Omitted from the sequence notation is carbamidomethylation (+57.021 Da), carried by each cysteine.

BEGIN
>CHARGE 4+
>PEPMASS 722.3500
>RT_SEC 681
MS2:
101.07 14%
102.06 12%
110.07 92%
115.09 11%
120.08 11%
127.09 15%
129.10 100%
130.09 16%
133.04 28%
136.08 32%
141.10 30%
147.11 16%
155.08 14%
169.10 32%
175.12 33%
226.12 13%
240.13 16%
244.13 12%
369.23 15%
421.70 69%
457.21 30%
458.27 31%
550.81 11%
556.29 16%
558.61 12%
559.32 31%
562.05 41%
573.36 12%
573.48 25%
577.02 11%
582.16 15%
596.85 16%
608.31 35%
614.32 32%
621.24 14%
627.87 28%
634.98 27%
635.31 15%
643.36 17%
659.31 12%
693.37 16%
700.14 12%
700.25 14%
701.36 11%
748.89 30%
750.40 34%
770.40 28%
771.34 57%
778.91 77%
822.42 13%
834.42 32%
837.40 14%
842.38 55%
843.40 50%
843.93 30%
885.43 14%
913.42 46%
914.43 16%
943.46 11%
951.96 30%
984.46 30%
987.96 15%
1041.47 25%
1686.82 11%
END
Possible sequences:
1) (ac)-M(ox)DRPAAAAAAGCEGGGGPNPGPAGGRRPPR (90%)
Mass error: +6.5 ppm
Explained intensity: 45%
Stretches of unproven order: M1-A7, C12-E13, G17-N19, P20-R27
Annotation: 102.06 -> imm E, 133.04 -> imm C(cam), 175.12 -> y1, 226.12 -> int. GPA, 240.13 -> int. PAA, 369.23 -> y3, 421.70 -> b8(2+), 457.21 -> b9(2+), 550.81 -> y11-17(2+), 559.32 -> y11(2+), 634.98 -> y20(3+), 693.37 -> y14(2+), 750.40 -> y16(2+), 770.40 -> y17-17(2+), 771.34 -> b7, 778.91 -> y17(2+), 834.42 -> y18-18(2+), 842.38 -> b8, 885.43 -> a9, 913.42 -> b9, 914.43 -> y19-18(2+), 943.46 -> y20-17(2+), 951.96 -> y20(2+), 984.46 -> b10, 1041.47 -> b11

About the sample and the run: The sample was obtained from Homo sapiens. Sample details: material: primary fibroblasts; treatment: interleukin 1-beta; extract: cytoplasmic fraction; method: Q Exactive, data-dependent, label-free. The sample was digested using trypsin. Ion dissociation was performed by HCD.